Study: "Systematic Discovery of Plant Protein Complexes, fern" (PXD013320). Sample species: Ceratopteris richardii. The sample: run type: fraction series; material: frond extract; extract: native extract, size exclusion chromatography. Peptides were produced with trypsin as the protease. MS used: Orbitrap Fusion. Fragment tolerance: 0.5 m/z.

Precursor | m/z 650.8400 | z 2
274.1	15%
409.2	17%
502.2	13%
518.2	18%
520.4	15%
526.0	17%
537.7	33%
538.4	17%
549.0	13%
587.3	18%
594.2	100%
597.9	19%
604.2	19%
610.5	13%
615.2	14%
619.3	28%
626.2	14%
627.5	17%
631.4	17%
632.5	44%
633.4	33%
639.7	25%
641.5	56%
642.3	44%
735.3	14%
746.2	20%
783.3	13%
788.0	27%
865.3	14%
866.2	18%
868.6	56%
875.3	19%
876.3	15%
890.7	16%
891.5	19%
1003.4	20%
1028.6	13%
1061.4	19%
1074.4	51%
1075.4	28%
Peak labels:
* 274.1 = y2 +VR
* 518.2 = y4 +ED
* 631.4 = y5 +I
* 746.2 = y6 +D
* 875.3 = y7 +E
* 1003.4 = y8 +Q
* 502.2 = y8²⁺
* 1074.4 = y9 +A
* 537.7 = y9²⁺
* 594.2 = y10²⁺ +I
* 783.3 = b7
* 409.2 = b4-NH3
* 641.5 = precursor-H2O²⁺
* 1075.4 = y9 13C
Putative peptide: LIAQEDIEDVR, 0.99
PTMs: none; Molecular formula: C55H93N15O21; Error: -1.2 ppm; Intensity explained: 43%; Backbone bonds with an ion: 8 of 10; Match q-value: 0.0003; Measured neutral mass: 1299.665 Da; Order not fixed by the main ion series: E8-D9, V10-R11